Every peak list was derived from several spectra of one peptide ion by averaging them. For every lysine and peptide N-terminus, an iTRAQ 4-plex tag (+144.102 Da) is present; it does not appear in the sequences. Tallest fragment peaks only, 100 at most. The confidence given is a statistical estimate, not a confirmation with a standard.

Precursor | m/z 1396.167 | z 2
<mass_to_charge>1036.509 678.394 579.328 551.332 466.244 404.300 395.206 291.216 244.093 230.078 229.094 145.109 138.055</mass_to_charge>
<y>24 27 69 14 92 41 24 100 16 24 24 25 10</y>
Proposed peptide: SYALVDNEVGNSNIS[Phospho]DEENIIK, about even or SYALVDNEVGNS[Phospho]NISDEENIIK, less likely
Same sequence; the site is what is uncertain.
Labelled peaks (top candidate): intact tag = 145.109, internal DN = 230.078, internal NE = 244.093, y1 = 291.216, b2 = 395.206, y2 = 404.300, b3 = 466.244, a4 = 551.332, b4 = 579.328, b5 = 678.394, b8 = 1036.509

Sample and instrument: Sample source (organism): Plasmodium falciparum. Fragmentation = HCD.